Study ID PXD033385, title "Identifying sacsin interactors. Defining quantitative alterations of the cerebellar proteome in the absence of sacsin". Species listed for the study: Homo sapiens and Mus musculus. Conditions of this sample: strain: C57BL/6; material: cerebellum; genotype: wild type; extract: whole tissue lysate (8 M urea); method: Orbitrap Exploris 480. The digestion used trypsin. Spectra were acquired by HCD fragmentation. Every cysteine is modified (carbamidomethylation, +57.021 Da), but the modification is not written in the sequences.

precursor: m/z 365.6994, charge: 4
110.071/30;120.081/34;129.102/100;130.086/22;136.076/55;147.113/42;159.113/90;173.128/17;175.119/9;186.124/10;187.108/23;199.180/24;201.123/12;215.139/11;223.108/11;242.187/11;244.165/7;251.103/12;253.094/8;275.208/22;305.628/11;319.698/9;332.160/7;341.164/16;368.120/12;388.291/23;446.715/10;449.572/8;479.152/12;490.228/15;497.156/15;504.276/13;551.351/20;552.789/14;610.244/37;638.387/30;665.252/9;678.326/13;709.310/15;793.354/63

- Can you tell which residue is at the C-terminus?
  That is lysine (K).

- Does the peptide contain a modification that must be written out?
  No modifications to list.

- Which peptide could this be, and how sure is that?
  ILEHDDVSYLKK
P(correct): 99%

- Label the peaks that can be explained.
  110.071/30 imm. H;120.081/34 unknown;129.102/100 y1-H2O;130.086/22 y1-NH3;136.076/55 imm. Y;147.113/42 y1;159.113/90 unknown;173.128/17 unknown;175.119/9 unknown;186.124/10 unknown;187.108/23 unknown;199.180/24 a2;201.123/12 unknown;215.139/11 unknown;223.108/11 unknown;242.187/11 unknown;244.165/7 unknown;251.103/12 unknown;253.094/8 unknown;275.208/22 y2;305.628/11 unknown;319.698/9 y5^2;332.160/7 unknown;341.164/16 unknown;368.120/12 int(HDD);388.291/23 y3;446.715/10 unknown;449.572/8 y11^3;479.152/12 unknown;490.228/15 unknown;497.156/15 unknown;504.276/13 unknown;551.351/20 y4;552.789/14 y9^2;610.244/37 unknown;638.387/30 y5;665.252/9 unknown;678.326/13 unknown;709.310/15 unknown;793.354/63 unknown

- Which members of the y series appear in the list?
  y1, y2, y3, y4, y5, y9 and y11.

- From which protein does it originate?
  Ganglioside-induced differentiation-associated protein 1-like 1 (GDAP1L1, Q96MZ0, Homo sapiens), residues 218 to 229; the same sequence is also encoded elsewhere (other genes: 1).

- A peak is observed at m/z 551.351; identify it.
  The signal at m/z 551.351 corresponds to y4, namely the last 4 residues (YLKK), charge 1+.